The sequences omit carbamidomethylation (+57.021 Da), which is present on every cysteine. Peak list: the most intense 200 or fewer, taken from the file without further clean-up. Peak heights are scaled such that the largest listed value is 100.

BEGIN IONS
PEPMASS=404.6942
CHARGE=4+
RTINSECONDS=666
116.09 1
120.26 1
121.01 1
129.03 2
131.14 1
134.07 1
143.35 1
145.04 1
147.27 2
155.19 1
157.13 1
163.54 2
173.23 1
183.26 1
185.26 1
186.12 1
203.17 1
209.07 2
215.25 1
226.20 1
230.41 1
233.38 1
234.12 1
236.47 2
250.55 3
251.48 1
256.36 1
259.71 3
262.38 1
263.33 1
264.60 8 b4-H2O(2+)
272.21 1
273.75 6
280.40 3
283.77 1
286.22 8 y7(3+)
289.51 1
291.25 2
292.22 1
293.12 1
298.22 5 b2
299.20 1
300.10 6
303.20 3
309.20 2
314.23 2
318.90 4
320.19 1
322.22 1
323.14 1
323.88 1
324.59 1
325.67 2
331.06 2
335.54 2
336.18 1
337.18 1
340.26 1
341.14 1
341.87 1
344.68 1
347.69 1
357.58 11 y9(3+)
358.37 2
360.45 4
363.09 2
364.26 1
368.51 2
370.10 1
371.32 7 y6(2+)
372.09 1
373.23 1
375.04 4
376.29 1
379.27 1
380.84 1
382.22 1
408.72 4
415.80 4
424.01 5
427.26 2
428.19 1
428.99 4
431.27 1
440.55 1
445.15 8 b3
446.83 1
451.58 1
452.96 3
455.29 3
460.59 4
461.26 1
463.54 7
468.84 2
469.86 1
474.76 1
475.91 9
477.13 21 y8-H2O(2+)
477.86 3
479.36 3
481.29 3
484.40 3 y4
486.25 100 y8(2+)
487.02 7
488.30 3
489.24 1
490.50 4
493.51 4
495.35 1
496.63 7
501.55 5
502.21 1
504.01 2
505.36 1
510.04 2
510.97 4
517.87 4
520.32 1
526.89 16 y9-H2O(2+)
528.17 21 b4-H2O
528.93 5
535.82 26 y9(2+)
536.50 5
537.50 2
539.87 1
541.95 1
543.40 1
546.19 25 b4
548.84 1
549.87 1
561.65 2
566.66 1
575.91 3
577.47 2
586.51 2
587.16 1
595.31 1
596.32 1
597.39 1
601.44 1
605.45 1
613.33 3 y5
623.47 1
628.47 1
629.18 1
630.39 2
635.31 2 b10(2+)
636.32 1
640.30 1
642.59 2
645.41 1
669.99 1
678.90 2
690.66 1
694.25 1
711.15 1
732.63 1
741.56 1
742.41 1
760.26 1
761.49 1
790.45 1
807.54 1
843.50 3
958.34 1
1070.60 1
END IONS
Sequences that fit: {"HCFTVDDKEHSIK": 0.99}
Modified residues: only the fixed ones
Elemental formula: C69H106N20O23S
Matched intensity: 50%
Bond coverage: 9 of 12
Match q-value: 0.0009
Species: Homo sapiens
Observed mass: 1614.748 Da
Peptide ends: one end was not made by the enzyme
Residues whose order the peaks leave open: H1-C2, S11-K13

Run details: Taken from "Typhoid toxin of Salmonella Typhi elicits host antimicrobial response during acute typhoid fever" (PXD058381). The sample analysed here came from Homo sapiens. Plasma proteomics of human participants challenged with wild-type toxigenic or toxin-negative Salmonella Typhi, compared with uninfected baseline samples. The study asks which host proteins are released in response to typhoid toxin during bacteraemia. Experimental condition: material: blood plasma, immunodepleted of 14 abundant proteins. Protein digestion was performed with trypsin. Instrument used: LTQ Orbitrap Elite. Fragmentation used: CID. Fragments were measured at unit resolution, so match them within 0.5 m/z.